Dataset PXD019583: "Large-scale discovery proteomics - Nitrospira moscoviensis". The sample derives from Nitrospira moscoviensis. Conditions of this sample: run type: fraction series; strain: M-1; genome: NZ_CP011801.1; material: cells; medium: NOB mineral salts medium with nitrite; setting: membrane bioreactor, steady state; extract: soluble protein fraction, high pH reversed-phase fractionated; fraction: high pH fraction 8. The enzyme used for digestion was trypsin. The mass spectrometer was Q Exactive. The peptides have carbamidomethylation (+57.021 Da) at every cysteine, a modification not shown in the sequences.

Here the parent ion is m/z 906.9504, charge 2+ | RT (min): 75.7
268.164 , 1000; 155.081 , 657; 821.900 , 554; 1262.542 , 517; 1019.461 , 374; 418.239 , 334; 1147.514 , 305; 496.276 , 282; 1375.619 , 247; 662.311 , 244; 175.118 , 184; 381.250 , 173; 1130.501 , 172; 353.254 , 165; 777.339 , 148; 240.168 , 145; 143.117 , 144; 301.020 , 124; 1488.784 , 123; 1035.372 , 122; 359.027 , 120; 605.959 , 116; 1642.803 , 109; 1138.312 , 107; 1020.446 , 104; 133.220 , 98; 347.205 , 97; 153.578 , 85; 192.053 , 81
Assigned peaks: 268.164 = b3, 155.081 = int PG, 821.900 = y15++, 1262.542 = y11, 1019.461 = y9, 418.239 = y4, 1147.514 = y10, 496.276 = int PGLID, 1375.619 = y12, 662.311 = y6, 175.118 = y1, 381.250 = int PGLI, 1130.501 = y10-NH3, 777.339 = y7, 240.168 = a3, 143.117 = a2, 1642.803 = y15, 347.205 = y3
Rank 1: AVPGLIDQLEDEDATAR
Match confidence: high
Theoretical neutral mass: 1811.8901 Da | Precursor error: -2.1 ppm | Share of listed intensity explained: 82% | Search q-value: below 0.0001 | Source protein: HEAT repeat domain-containing protein (NITMOv2_1090, A0A0K2G975) | Measured neutral mass: 1811.886 Da